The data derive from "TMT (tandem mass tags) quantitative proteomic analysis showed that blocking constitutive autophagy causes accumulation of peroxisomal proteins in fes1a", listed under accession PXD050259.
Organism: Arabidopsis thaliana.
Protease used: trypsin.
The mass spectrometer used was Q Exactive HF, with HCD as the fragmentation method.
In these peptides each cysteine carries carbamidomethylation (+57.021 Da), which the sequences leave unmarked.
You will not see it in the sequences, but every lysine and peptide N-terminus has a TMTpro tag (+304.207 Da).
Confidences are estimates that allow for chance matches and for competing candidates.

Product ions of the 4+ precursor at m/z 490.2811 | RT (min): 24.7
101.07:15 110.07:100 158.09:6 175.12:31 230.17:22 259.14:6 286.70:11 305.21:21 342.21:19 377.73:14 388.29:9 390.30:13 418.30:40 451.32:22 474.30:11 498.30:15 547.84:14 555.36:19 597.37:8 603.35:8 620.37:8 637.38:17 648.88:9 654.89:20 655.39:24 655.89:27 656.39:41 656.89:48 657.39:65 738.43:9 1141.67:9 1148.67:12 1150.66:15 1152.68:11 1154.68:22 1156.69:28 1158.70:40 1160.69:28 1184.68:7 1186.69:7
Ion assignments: 451.32: y1 +K, 637.38: y3 +GE, 738.43: y4 +T, 418.30: b1 +L, 555.36: b2 +H, 342.21: b3(2+) +Q, 377.73: b4(2+) +A, 390.30: a1, 101.07: Q immonium, 110.07: H immonium, 305.21: tag ion
Call: LHQAVTEHTGEK - near certain, 99%
Modified residues: only the fixed ones
Elemental formula: C73[13C]14H142N20[15N]4O26
Theoretical neutral mass: 1957.0878 Da
Explained intensity: 34%